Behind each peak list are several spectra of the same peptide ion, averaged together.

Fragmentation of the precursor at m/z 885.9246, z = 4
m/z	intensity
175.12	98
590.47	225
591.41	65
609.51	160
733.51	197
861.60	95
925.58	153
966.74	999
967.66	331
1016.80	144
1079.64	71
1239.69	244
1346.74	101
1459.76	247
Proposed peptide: RYEGSSHGDDLELPIFDVGTIAAATDGYSIENK, probability 0.60
Ion assignments:
mz,ion
590.47,y5
591.41,y5 iso1
609.51,b11++
925.58,y8
966.74,b17++
1079.64,y10-H2O
1239.69,y12
1346.74,b12
1459.76,b13

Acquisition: The sample was obtained from Zea mays. MS2 fragmentation method: HCD. The fragment scans are low resolution (about ±0.5 m/z).